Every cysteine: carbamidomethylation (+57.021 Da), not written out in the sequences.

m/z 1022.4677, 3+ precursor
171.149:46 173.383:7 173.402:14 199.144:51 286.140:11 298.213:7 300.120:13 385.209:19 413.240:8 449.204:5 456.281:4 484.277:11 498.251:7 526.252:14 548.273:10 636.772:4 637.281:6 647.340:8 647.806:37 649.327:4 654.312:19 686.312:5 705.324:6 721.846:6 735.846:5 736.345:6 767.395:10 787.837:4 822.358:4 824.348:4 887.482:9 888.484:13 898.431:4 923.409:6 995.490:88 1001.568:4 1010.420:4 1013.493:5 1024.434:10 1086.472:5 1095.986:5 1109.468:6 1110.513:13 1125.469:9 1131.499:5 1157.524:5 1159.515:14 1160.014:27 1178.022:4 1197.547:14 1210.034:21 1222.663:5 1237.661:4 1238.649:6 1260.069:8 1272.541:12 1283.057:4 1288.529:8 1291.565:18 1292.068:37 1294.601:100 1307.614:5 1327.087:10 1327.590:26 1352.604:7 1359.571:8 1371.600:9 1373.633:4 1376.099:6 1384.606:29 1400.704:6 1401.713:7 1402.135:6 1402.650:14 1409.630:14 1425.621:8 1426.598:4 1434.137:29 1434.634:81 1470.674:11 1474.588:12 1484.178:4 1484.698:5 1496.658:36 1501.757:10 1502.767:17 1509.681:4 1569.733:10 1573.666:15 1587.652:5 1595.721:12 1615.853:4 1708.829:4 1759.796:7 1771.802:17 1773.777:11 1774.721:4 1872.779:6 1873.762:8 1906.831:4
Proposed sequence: VVVDAYTGAM[+15.9949]HFYVSDPSDPMIQSYEK, very strong
Mods: oxidation on M10 | Calculated mass: 3064.3834 Da | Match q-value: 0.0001 | Species: Ferrimicrobium acidiphilum
Peak identities: 171.149 [a2], 199.144 [b2], 286.140 [internal VDA], 298.213 [b3], 300.120 [internal SDP], 385.209 [internal VVDA], 413.240 [b4], 449.204 [internal VDAY], 456.281 [a5], 484.277 [b5], 498.251 [y8^2], 526.252 [y4], 637.281 [y5-17], 647.340 [b6], 647.806 [y11^2], 654.312 [y5], 705.324 [y12^2], 735.846 [b13^2], 736.345 [b13^2 13C], 767.395 [y6], 898.431 [y7], 995.490 [y8], 1086.472 [y18-18^2], 1110.513 [y9], 1159.515 [y20^2], 1160.014 [y20^2 13C], 1197.547 [y10], 1210.034 [y21^2], 1283.057 [y22-17^2], 1291.565 [y22^2], 1292.068 [y22^2 13C], 1294.601 [y11], 1307.614 [b12], 1327.087 [y23^2], 1327.590 [y23^2 13C], 1352.604 [y24-64^2], 1376.099 [y24-17^2], 1384.606 [y24^2], 1402.135 [y25-64^2], 1409.630 [y12], 1425.621 [y25-17^2], 1434.137 [y25^2], 1434.634 [y25^2 13C], 1470.674 [b13], 1496.658 [y13], 1569.733 [b14], 1595.721 [y14], 1771.802 [b16]

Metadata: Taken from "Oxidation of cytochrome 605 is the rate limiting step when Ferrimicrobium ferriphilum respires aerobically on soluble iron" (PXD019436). The sample derives from Ferrimicrobium acidiphilum DSM 19497. The study asks which respiratory proteins let the acidophilic actinobacterium Ferrimicrobium acidiphilum oxidise extracellular ferrous iron, combining in situ absorbance kinetics on intact cells with genomic and proteomic analysis. For the proteome, a single cell pellet was digested and fractionated offline into 12 fractions, each analysed by LC-MS/MS. Sample conditions: run type: fraction series; strain: DSM 19497; material: cells; fraction: basic reverse phase fraction 10. Protease used: trypsin. Run on Orbitrap Fusion, fragmented with HCD.